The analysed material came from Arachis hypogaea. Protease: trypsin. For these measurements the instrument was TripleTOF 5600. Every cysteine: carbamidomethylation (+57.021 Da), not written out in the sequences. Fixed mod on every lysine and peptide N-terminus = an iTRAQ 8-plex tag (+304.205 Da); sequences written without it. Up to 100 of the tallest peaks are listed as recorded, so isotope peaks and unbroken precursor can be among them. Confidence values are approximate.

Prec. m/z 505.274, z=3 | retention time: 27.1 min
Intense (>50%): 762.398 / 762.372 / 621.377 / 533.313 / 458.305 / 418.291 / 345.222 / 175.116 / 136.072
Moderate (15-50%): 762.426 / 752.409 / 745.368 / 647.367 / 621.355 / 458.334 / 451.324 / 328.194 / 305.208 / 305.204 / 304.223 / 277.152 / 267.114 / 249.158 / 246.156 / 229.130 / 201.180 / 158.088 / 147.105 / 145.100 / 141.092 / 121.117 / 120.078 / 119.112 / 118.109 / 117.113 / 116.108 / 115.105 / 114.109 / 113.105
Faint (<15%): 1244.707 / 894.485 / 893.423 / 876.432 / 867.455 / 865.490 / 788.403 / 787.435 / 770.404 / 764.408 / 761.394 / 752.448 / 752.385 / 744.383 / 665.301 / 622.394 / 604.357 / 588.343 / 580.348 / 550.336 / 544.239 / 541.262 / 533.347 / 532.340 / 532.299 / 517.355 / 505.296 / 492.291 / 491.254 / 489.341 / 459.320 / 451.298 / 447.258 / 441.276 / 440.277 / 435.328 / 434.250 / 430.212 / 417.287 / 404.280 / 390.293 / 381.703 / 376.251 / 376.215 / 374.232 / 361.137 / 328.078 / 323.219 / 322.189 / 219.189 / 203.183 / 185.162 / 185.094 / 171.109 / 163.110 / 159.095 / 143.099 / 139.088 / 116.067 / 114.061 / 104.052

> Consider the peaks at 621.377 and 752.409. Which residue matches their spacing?
A residue mass of 131.040, that of methionine (M), matches the observed gap of 131.032.

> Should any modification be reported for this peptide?
No, none.

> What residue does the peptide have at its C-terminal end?
R (arginine).

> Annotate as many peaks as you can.
mz,ion
175.116,y1
246.156,y2
345.222,y3
458.305,y4
621.377,y5
752.409,y6
867.455,y7
491.254,y8²⁺
418.291,b1
533.313,b2
647.367,b3
762.398,b4
893.423,b5
229.130,y2-NH3
328.194,y3-NH3
441.276,y4-NH3
604.357,y5-NH3
744.383,b4-H2O
745.368,b4-NH3
249.158,int(YL-CO)
277.152,int(YL)
447.258,int(YLVA)
104.052,imm M
113.105,tag reporter
114.109,tag reporter
115.105,tag reporter
116.108,tag reporter
117.113,tag reporter
118.109,tag reporter
119.112,tag reporter
121.117,tag reporter

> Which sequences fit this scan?
LDNDMYLVAR - 0.99